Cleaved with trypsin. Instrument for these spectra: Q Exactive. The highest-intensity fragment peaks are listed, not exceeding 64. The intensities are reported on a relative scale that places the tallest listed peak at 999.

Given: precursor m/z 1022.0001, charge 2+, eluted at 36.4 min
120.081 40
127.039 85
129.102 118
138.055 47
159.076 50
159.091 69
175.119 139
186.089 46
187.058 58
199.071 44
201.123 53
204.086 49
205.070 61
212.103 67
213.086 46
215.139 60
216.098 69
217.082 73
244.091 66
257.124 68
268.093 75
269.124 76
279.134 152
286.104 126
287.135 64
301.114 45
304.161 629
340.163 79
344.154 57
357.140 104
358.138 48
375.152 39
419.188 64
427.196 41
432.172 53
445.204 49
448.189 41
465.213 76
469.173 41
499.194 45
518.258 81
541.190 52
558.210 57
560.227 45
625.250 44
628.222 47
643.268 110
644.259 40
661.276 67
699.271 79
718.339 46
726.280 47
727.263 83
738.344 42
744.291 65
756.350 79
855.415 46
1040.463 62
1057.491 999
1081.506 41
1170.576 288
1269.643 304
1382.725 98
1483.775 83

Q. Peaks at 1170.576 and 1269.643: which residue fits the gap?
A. Observed difference: 99.067. Matching residue: valine (V). Residue mass: 99.068.

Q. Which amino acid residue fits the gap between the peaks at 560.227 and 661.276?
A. The gap equals 101.049 and corresponds to threonine (T), which has a residue mass of 101.048.

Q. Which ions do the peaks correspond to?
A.
y1 +R 175.119
y2 +E 304.161
y3 +D 419.188
y4 +V 518.258
y6 +AE 718.339
y9 +PNQ 1057.491
y10 +I 1170.576
y11 +V 1269.643
y12 +I 1382.725
y13 +T 1483.775
b2 +DT 217.082
b4 +SA 375.152
b5 +G 432.172
b6 +Q 560.227
b7 +T 661.276
y2-NH3 287.135
y9-NH3 1040.463
b2-H2O 199.071
b3-H2O 286.104
b4-H2O 357.140
b7-H2O 643.268
b7-NH3 644.259
b8-H2O 756.350
b9-H2O 855.415
internal-SA 159.076
internal-GQ 186.089
internal-PN 212.103
internal-TI 215.139
internal-SAG 216.098
internal-AGQ 257.124
internal-PNQ 340.163
internal-SAGQ 344.154

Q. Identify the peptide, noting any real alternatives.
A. DTSAGQTIVIPNQAEVDER, confident